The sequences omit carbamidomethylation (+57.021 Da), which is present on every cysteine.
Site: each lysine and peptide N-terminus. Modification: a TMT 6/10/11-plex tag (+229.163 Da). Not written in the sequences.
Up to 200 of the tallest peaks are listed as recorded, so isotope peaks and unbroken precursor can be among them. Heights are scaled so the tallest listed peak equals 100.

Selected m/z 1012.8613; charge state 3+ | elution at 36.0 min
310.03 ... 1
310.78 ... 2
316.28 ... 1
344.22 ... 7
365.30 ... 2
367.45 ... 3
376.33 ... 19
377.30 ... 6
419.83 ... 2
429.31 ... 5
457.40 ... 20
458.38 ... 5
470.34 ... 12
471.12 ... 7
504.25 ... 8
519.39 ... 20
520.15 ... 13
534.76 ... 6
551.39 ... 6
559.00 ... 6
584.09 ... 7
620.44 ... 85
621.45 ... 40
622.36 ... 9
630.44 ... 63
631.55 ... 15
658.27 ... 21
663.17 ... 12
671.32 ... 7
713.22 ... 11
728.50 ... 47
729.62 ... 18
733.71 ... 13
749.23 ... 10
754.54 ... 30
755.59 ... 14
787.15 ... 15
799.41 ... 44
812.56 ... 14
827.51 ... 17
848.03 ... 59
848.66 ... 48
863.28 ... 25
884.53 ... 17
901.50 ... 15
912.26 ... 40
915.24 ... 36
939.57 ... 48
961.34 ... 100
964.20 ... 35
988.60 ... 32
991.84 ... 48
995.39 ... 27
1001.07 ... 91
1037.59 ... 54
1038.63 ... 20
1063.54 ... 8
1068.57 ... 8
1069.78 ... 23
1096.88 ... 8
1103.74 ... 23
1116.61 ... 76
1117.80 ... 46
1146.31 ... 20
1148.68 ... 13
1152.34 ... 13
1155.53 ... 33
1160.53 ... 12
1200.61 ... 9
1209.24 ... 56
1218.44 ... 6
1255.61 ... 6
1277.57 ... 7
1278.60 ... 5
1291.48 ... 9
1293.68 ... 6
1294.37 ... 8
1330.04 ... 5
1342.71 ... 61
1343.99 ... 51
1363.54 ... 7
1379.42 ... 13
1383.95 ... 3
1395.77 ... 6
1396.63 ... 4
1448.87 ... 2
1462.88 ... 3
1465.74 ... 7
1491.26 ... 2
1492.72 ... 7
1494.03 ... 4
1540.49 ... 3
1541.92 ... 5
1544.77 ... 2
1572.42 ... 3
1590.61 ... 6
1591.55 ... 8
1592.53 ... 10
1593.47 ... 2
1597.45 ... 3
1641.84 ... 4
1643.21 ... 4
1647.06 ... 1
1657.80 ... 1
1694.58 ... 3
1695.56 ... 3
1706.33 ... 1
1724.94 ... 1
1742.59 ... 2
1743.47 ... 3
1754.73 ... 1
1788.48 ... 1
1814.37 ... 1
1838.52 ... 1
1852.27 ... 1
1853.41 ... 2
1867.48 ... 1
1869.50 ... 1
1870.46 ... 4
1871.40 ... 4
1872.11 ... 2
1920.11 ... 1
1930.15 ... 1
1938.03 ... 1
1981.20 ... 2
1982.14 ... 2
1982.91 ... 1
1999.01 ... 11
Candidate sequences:
1. NIPSIFNTPEPTTTQEPLVGS[+79.9663]QK (confidence 99%)
Chemical formula: C126[13C]8H217N30[15N]2O45P | Monoisotopic mass: 3035.5622 Da | Cleavages seen: 15 of 22 | Protein: HMG box transcription factor BBX (BBX, Q8WY36) | Protein's organism: Homo sapiens | Measured neutral mass: 3035.562 Da | Residues the ladder does not order: P3-I5, N7-T8, P9-E10, T14-E16, P17-L18
Labelled peaks: y1 376.33, y2 504.25, y3 671.32, y4 728.50, y5 827.51, y7 1037.59, y7²⁺ 519.39, y10 1395.77, y11²⁺ 749.23, y12²⁺ 799.41, y13²⁺ 848.03, y15²⁺ 961.34, b1 344.22, b2 457.40, b5 754.54, b6 901.50, b8 1116.61, b10 1342.71, b13 1641.84, b19²⁺ 1155.53, y4-H3PO4 630.44, y7-H3PO4 939.57, y7-H3PO4²⁺ 470.34, y8-H2O 1148.68, y8-H3PO4²⁺ 534.76, y9-NH3 1277.57, b6-NH3 884.53, b13-H2O²⁺ 812.56, b18-H2O²⁺ 1096.88, b19-H2O²⁺ 1146.31, b21-H3PO4²⁺ 1218.44, a2 429.31, b14-H2O²⁺ or y14-H3PO4²⁺ 863.28, y15-H3PO4²⁺ or y14²⁺ 912.26, y17²⁺ or y8-H3PO4 1068.57, y1 iso1 377.30, b2 iso1 458.38, y4-H3PO4 iso1 631.55, y4 iso1 729.62, b5 iso1 755.59, y7 iso1 1038.63, b8 iso1 1117.80, y9-NH3 iso1 1278.60, y10 iso1 1396.63

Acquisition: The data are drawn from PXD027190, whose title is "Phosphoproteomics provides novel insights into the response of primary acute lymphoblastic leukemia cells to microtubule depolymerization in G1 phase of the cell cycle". Source species: Homo sapiens. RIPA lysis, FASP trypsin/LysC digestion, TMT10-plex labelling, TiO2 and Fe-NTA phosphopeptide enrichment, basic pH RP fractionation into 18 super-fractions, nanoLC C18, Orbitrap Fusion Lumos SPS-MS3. The sample: strain: ALL-5 primary acute lymphoblastic leukemia cells; material: cells (G1 phase, elutriated); health: acute lymphoblastic leukemia; medium: Iscove's Modified Dulbecco's Medium with supplements; extract: phosphopeptide enriched (TiO2 and Fe-NTA). Digestion protease: trypsin. Data were collected on Orbitrap Fusion Lumos. The fragment scans are low resolution (about ±0.5 m/z).